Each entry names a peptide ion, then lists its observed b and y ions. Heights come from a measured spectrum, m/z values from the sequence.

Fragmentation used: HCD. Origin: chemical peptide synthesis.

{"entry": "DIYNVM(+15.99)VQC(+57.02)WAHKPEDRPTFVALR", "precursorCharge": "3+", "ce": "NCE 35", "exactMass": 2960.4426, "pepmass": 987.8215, "mz_array": [175.119, 229.118, 288.203, 392.182, 480.293, 506.225, 537.806, 605.293, 650.854, 714.902, 752.328, 783.431, 803.477, 818.950, 851.397, 911.989, 959.578, 992.005, 1056.034, 1074.605, 1105.568, 1179.086, 1228.620, 1285.641], "intensity_array": [56, 49, 3, 32, 32, 29, 19, 19, 100, 39, 5, 36, 24, 37, 5, 25, 27, 49, 49, 5, 53, 17, 5, 7], "ann": ["y1", "b2", "y2", "b3", "y8²⁺", "b4", "y9²⁺", "b5", "y11²⁺", "y12²⁺", "b6", "y13²⁺", "y7", "y14²⁺", "b7", "y15²⁺", "y8", "y16²⁺", "y17²⁺", "y9", "y18²⁺", "y19²⁺", "y20²⁺", "y21²⁺"]}

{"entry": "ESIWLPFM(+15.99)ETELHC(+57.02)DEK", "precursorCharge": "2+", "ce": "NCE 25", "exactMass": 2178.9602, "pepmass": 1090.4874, "mz_array": [217.082, 276.155, 330.166, 391.182, 516.245, 551.213, 629.329, 688.272, 776.326, 801.356, 832.868, 925.908, 930.399, 982.450, 1031.446, 1160.489, 1307.524, 1454.593, 1551.645, 1664.729, 1850.809, 1904.819], "intensity_array": [1, 9, 17, 2, 34, 9, 29, 12, 45, 7, 27, 21, 3, 4, 5, 5, 3, 4, 100, 11, 1, 1], "ann": ["b2", "y2", "b3", "y3", "b4", "y4", "b5", "y5", "y12²⁺", "y6", "y13²⁺", "y14²⁺", "y7", "y15²⁺", "y8", "y9", "y10", "y11", "y12", "y13", "y14", "b15"]}

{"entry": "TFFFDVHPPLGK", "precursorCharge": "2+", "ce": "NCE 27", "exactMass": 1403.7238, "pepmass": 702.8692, "mz_array": [147.113, 204.134, 249.123, 317.218, 374.229, 396.192, 414.271, 431.743, 505.277, 511.324, 543.260, 578.811, 648.383, 652.345, 658.287, 747.451, 757.356, 862.478, 894.414, 1009.547, 1156.615, 1201.604, 1258.625], "intensity_array": [5, 10, 62, 2, 1, 20, 10, 3, 9, 100, 1, 56, 18, 11, 6, 15, 4, 29, 21, 39, 50, 4, 2], "ann": ["y1", "y2", "b2", "y3", "y7²⁺", "b3", "y4", "y8²⁺", "y9²⁺", "y5", "b4", "y10²⁺", "y6", "y11²⁺", "b5", "y7", "b6", "y8", "b7", "y9", "y10", "b10", "b11"]}

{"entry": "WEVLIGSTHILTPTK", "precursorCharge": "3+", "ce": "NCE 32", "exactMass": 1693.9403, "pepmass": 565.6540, "mz_array": [147.113, 248.160, 316.129, 345.213, 405.248, 415.198, 446.261, 455.771, 499.287, 512.267, 527.798, 559.345, 584.340, 640.882, 672.429, 690.417, 754.938, 809.488, 910.536, 997.568, 1054.589, 1167.673, 1280.757], "intensity_array": [25, 9, 100, 81, 18, 25, 37, 5, 8, 3, 63, 35, 99, 69, 30, 42, 15, 23, 12, 12, 90, 40, 6], "ann": ["y1", "y2", "b2", "y3", "y7²⁺", "b3", "y4", "y8²⁺", "y9²⁺", "b9²⁺", "y10²⁺", "y5", "y11²⁺", "y12²⁺", "y6", "y13²⁺", "y14²⁺", "y7", "y8", "y9", "y10", "y11", "y12"]}

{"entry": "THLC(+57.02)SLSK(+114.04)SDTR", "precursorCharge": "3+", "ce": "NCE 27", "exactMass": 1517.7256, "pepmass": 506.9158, "mz_array": [175.119, 239.114, 276.167, 300.134, 352.198, 360.685, 391.194, 400.192, 404.201, 460.743, 478.226, 504.259, 512.229, 521.261, 584.275, 599.261, 622.290, 640.817, 712.345, 720.363, 799.377, 807.396, 920.480, 1007.512], "intensity_array": [35, 42, 100, 4, 18, 17, 18, 4, 35, 4, 92, 3, 16, 6, 10, 44, 20, 23, 28, 26, 18, 59, 5, 11], "ann": ["y1", "b2", "y2", "b5²⁺", "b3", "y5²⁺", "y3", "b7²⁺", "y6²⁺", "y7²⁺", "y4", "y8²⁺", "b4", "b8²⁺", "y9²⁺", "b5", "b10²⁺", "y10²⁺", "b6", "y5", "b7", "y6", "y7", "y8"]}

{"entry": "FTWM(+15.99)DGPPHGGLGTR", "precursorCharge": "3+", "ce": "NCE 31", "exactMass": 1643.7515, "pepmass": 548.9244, "mz_array": [175.119, 249.123, 276.167, 333.188, 349.191, 397.717, 435.203, 446.243, 474.754, 503.294, 532.268, 560.315, 582.238, 605.785, 697.265, 697.374, 698.825, 749.349, 794.427, 891.480, 948.501, 1063.528, 1210.563], "intensity_array": [14, 26, 3, 12, 14, 11, 1, 63, 100, 15, 55, 72, 1, 97, 1, 29, 52, 20, 55, 20, 25, 21, 3], "ann": ["y1", "b2", "y2", "y3", "y7²⁺", "y8²⁺", "b3", "y9²⁺", "y10²⁺", "y5", "y11²⁺", "y6", "b4", "y12²⁺", "b5", "y7", "y13²⁺", "y14²⁺", "y8", "y9", "y10", "y11", "y12"]}

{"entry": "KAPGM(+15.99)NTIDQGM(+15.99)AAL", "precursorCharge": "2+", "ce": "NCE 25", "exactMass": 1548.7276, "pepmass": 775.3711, "mz_array": [132.102, 200.139, 203.139, 274.176, 421.212, 478.233, 501.249, 565.269, 606.292, 615.292, 638.787, 674.305, 709.824, 716.340, 721.319, 829.424, 834.403, 944.451, 1072.509, 1129.531, 1276.566, 1347.603, 1350.603], "intensity_array": [3, 30, 8, 10, 5, 8, 3, 26, 8, 3, 74, 100, 91, 6, 11, 28, 2, 16, 17, 8, 7, 2, 11], "ann": ["y1", "b2", "y2", "y3", "y4", "y5", "b5", "b11²⁺", "y6", "b6", "b12²⁺", "b13²⁺", "b14²⁺", "b7", "y7", "b8", "y8", "b9", "b10", "b11", "b12", "b13", "y13"]}

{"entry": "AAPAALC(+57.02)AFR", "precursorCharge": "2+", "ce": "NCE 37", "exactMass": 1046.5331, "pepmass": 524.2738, "mz_array": [143.081, 175.119, 240.134, 311.171, 322.187, 333.673, 382.208, 393.224, 453.237, 553.255, 666.339, 737.376, 808.413, 873.429, 905.466], "intensity_array": [8, 14, 44, 4, 5, 2, 1, 10, 19, 42, 40, 100, 96, 2, 26], "ann": ["b2", "y1", "b3", "b4", "y2", "y5²⁺", "b5", "y3", "y8²⁺", "y4", "y5", "y6", "y7", "b9", "y8"]}